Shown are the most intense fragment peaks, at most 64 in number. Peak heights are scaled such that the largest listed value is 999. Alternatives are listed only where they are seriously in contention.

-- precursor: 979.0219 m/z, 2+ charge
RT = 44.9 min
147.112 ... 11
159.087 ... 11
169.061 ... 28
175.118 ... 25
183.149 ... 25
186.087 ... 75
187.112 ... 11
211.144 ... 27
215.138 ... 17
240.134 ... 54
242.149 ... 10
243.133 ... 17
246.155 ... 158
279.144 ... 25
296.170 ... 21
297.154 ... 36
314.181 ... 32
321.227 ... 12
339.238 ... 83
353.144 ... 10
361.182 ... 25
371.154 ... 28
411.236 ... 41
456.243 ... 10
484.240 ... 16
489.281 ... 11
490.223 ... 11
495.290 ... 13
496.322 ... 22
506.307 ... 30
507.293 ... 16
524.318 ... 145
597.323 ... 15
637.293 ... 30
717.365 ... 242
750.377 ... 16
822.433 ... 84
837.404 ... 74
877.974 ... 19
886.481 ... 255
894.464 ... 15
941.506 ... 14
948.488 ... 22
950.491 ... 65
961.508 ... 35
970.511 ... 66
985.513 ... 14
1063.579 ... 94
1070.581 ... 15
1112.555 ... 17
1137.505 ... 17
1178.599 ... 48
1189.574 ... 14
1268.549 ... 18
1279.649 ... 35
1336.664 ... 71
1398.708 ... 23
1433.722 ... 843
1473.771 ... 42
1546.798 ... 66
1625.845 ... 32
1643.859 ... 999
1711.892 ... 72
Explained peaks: 175.118 is y1; 246.155 is y2; 361.182 is y3; 490.223 is y4; 637.293 is y5; 750.377 is y6; 837.404 is y7; 950.491 is y8; 1063.579 is y9; 1178.599 is y10; 1279.649 is y11; 1336.664 is y12; 1433.722 is y13; 717.365 is y13²⁺; 1546.798 is y14; 1643.859 is y15; 822.433 is y15²⁺; 886.481 is y16²⁺; 186.087 is b2; 314.181 is b3; 411.236 is b4; 524.318 is b5; 894.464 is b9; 1711.892 is b16; 1625.845 is y15-H2O; 877.974 is y16-NH3²⁺; 941.506 is y17-H2O²⁺; 169.061 is b2-NH3; 296.170 is b3-H2O; 297.154 is b3-NH3; 506.307 is b5-H2O; 507.293 is b5-NH3; 496.322 is a5; 970.511 is parent-NH3²⁺; 183.149 is int. PL-CO; 211.144 is int. PL; 339.238 is int. KPL; 371.154 is int. PGTD; 484.240 is int. PGTDI; 597.323 is int. PGTDII
Candidate: GQKPLPGTDIISLFEDAR (prob. 0.99)
Formula: C87H141N23O28
Calculated monoisotopic mass: 1956.0316 Da
Mass error: -1.2 ppm
Intensity explained: 90%
Bonds covered: 16 of 17
Measured neutral mass: 1956.029 Da
Order not shown by the fragments: G1-Q2

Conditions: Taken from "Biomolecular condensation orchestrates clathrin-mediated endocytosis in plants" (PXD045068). The biological source of the sample is Arabidopsis thaliana. Conditions of this sample: strain: PSB-D; material: cell suspension culture. The protein sample was treated with trypsin for digestion. Run on Q Exactive.